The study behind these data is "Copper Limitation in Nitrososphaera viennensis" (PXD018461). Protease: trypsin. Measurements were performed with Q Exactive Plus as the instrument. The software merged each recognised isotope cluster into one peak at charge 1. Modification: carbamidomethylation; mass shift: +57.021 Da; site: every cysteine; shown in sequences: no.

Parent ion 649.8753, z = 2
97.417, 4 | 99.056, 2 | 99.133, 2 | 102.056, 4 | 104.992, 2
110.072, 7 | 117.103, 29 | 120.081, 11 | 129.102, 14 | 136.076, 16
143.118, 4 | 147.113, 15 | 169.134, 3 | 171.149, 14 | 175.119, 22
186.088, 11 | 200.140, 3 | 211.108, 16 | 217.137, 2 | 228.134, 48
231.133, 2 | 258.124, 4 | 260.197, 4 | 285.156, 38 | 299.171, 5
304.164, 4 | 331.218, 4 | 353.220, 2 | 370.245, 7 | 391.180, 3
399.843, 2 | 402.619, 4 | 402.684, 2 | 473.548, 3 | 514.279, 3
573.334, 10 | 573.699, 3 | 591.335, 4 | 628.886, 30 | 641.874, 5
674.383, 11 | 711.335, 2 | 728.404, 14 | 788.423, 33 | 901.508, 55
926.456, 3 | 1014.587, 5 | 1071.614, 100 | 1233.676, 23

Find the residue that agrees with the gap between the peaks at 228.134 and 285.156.
For a gap of 57.022, the match is glycine (G), with residue mass 57.021.

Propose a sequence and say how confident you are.
VQGILNTGVIER
Probability correct: 99%

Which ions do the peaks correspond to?
102.056 is immonium E, 175.119 is y1, 186.088 is QG internal, 200.140 is a2, 211.108 is b2-NH3, 228.134 is b2, 285.156 is b3, 299.171 is QGI internal, 304.164 is y2, 573.334 is y5, 591.335 is y11-H2O^2, 674.383 is y6, 788.423 is y7, 901.508 is y8, 1014.587 is y9, 1071.614 is y10